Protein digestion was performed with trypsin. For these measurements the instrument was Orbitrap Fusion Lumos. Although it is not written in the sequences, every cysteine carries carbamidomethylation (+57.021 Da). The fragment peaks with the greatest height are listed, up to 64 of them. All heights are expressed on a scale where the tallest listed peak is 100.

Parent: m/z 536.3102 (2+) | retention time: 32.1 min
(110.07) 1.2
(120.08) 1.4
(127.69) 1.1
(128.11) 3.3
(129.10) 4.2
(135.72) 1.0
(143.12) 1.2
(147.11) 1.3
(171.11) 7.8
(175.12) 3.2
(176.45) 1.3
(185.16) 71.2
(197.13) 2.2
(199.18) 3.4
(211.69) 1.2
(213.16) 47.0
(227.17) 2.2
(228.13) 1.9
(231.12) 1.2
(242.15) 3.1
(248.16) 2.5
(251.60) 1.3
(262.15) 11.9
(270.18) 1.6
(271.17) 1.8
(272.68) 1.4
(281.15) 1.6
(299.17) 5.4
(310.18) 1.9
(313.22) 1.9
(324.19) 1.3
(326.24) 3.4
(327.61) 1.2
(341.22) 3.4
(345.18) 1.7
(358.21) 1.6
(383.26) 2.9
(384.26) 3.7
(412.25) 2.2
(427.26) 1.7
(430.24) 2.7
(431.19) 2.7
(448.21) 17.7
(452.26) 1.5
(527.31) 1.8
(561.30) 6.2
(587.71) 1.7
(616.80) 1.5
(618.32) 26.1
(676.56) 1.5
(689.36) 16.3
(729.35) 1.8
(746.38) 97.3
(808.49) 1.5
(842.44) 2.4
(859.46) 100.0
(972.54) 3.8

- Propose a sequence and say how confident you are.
  1. VIIGAGIGESR: 0.99

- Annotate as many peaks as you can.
  y9: 859.46
y8: 746.38
a2: 185.16
b2: 213.16
y6: 618.32
y4: 448.21
y7: 689.36
y2: 262.15
internal IG: 171.11
y5: 561.30
internal IGAG: 299.17
y10: 972.54
internal II-CO: 199.18
b3: 326.24
y1: 175.12
internal IGA: 242.15
b4: 383.26
y4-NH3: 431.19
y9(2+): 430.24
y9-NH3: 842.44
internal II: 227.17
internal GIG: 228.13
precursor-H2O(2+): 527.31
y8-NH3: 729.35
y7(2+): 345.18
y5(2+): 281.15
internal IG-CO: 143.12

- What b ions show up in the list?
  b2, b3 and b4.

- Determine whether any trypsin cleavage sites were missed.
  No site was missed.

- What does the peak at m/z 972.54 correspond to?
  m/z: 972.54 | Ion: y10 | Description: the last 10 residues (IIGAGIGESR), charge 1+

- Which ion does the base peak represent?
  The peak at m/z 859.46 is assigned to y9, which represents the last 9 residues (IGAGIGESR), charge 1+.